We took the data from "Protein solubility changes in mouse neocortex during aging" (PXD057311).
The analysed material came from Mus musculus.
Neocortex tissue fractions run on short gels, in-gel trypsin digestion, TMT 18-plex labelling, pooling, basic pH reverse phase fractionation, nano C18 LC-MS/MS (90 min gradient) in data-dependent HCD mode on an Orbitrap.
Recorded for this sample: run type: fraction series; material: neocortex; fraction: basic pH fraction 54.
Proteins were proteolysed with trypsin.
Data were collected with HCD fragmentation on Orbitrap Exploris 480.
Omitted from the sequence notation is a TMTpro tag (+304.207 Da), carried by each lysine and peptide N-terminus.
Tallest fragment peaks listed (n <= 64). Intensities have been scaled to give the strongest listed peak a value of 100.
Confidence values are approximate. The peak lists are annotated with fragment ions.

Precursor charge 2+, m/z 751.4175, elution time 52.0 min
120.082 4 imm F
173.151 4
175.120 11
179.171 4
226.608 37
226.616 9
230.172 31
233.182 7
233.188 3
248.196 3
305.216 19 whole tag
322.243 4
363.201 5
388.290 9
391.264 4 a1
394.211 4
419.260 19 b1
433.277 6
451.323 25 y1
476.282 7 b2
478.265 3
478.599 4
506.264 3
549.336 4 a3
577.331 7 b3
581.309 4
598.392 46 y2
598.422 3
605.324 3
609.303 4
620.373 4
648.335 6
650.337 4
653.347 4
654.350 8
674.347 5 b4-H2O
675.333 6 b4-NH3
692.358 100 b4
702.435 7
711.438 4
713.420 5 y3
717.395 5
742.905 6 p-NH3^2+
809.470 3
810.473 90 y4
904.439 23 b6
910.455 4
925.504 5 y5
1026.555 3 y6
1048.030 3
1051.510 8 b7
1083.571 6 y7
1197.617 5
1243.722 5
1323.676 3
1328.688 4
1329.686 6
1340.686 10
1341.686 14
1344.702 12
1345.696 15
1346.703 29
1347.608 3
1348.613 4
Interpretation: NGTDPDFK
Match probability: 0.99
PTMs: only the fixed ones
Formula: C54[13C]14H106N12[15N]4O21
Monoisotopic mass: 1500.8070 Da
Precursor mass error: +9.0 ppm
Explained intensity: 55%
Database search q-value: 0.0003
Measured neutral mass: 1500.820 Da
Order taken from the database: none